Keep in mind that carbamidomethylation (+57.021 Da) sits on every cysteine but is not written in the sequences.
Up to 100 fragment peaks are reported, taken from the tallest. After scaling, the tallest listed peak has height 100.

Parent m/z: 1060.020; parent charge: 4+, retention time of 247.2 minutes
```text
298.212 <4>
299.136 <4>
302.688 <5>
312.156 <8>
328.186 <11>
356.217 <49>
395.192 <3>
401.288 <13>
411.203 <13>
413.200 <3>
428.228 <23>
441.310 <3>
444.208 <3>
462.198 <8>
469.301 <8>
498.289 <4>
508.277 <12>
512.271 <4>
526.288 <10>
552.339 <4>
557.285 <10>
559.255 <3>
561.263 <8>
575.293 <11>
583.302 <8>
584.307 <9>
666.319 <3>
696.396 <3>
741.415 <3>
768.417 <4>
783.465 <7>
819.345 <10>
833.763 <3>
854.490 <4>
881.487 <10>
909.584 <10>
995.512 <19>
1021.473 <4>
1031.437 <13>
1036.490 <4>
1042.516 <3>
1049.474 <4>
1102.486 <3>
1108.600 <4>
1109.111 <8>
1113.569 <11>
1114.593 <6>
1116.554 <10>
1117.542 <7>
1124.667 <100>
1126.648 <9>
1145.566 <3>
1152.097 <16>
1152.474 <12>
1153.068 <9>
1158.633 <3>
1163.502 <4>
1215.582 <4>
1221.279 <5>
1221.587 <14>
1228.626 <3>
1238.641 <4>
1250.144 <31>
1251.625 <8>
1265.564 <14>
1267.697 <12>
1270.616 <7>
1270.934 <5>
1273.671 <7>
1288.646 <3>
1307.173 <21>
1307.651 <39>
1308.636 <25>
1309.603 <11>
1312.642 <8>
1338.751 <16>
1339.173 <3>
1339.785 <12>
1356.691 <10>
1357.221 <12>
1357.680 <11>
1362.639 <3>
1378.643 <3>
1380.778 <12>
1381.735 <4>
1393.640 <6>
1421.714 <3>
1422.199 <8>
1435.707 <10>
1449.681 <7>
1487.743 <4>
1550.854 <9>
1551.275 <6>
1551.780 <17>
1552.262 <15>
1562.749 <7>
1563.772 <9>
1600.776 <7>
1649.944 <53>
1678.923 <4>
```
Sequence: QLWFPSNYVEEMVNPVALEPEREHLDENSPLGDLLR isolated at M+1, 75% / QLWFPSNYVEEMVN[Deamidated]PVALEPEREHLDENSPLGDLLR, 10%
Source protein: 1-phosphatidylinositol 4,5-bisphosphate phosphodiesterase gamma-1 (PLCG1, P19174)
Assigned peaks, taking the likeliest candidate:
* 299.14 = int(PSN)
* 401.29 = y3
* 411.20 = b3-NH3
* 428.23 = b3
* 462.20 = int(PSNY)
* 557.29 = b4-H2O
* 561.26 = int(PSNYV)
* 575.29 = b4
* 783.47 = y7
* 833.76 = y22³⁺
* 995.51 = y17²⁺
* 1036.49 = b8
* 1113.57 = y10
* 1116.55 = y19²⁺
* 1117.54 = b9-H2O
* 1152.10 = y20²⁺
* 1221.28 = y32³⁺
* 1228.63 = y11
* 1250.14 = y22²⁺
* 1307.17 = y23²⁺
* 1356.69 = y24²⁺
* 1393.64 = b11
* 1422.20 = y25²⁺
* 1551.28 = y27²⁺
* 1551.78 = y27²⁺ M+1
* 1600.78 = y28²⁺

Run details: The material is from Homo sapiens. Experimental condition: strain: OVISE; material: cultured cells; genotype: ARID1A mutant with tet-inducible wild-type ARID1A; treatment: vehicle (DMSO); time: 96 h; medium: RPMI 1640 with 10% fetal calf serum. The protease used was trypsin. Which fragmentation method? HCD.